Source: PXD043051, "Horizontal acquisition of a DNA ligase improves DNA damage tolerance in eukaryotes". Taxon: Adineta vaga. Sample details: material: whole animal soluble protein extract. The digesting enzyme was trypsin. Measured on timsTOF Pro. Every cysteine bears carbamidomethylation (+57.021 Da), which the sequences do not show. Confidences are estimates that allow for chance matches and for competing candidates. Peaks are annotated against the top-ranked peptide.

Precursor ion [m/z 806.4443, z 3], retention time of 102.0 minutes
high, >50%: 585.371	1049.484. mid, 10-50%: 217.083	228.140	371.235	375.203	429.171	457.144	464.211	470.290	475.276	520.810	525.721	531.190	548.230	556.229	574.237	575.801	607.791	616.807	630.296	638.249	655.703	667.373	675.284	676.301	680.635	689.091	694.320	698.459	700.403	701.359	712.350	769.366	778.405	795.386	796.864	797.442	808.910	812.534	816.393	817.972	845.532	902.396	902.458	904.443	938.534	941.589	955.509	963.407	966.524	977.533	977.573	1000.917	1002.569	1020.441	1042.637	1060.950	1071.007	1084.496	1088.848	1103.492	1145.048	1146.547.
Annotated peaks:
m/z 585.371: y5
m/z 698.459: y6
m/z 217.083: b2
m/z 675.284: b6
m/z 1049.484: b9
m/z 977.573: y17-NH3 2+
Proposed sequence: TDETEVINFLLTTEIIPLSLR 90%
Molecular formula: C109H181N25O36
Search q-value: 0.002